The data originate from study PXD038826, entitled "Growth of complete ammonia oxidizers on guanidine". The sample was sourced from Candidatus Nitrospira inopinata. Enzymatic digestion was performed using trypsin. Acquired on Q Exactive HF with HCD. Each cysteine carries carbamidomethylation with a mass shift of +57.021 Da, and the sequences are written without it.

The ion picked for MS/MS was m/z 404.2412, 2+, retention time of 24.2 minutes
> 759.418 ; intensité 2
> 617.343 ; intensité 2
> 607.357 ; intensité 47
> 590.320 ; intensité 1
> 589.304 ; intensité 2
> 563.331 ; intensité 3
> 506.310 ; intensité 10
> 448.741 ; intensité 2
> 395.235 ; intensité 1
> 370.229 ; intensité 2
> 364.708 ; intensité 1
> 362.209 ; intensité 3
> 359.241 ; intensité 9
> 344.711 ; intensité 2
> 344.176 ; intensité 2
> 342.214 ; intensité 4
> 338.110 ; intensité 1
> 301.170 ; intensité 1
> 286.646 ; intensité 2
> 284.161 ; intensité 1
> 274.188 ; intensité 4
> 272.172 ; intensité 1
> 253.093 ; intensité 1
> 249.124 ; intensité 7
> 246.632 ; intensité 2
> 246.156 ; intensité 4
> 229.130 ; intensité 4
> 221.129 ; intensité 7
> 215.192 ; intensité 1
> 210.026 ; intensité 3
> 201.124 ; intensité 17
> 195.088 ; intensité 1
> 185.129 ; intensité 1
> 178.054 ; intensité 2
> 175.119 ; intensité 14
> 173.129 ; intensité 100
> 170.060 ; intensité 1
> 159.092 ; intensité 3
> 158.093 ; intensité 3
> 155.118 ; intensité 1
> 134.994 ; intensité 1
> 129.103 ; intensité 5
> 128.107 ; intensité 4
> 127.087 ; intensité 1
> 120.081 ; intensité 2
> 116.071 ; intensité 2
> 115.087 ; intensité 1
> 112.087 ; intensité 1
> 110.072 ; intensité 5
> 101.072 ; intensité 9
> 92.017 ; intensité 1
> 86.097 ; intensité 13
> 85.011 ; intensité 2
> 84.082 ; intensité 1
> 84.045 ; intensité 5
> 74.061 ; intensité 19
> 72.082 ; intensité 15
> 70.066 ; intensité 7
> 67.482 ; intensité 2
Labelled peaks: 175.119 = y1; 246.156 = y2; 359.241 = y3; 506.310 = y4; 607.357 = y5; 201.124 = b2; 158.093 = y1-NH3; 229.130 = y2-NH3; 342.214 = y3-NH3; 344.711 = y6-H2O(2+); 284.161 = b3-H2O; 74.061 = a1; 173.129 = a2; 395.235 = p-H2O(2+); 185.129 = int. LA; 221.129 = int. TF-CO; 249.124 = int. TF; 362.209 = int. TFL; 72.082 = imm. V; 86.097 = imm. L/I; 112.087 = imm. R-NH3; 120.081 = imm. F
Leading candidate: TVTFLAR (99%)
PTMs: none
Precursor error: +3.5 ppm
Cleavages seen: 5 of 6
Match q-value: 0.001
Protein match: N5-carboxyaminoimidazole ribonucleotide synthase (purK, A0A0S4KST8)
Residues: 240-246
Organism: Candidatus Nitrospira
Precursor neutral mass: 806.468 Da
Residues whose order the peaks leave open: T1-V2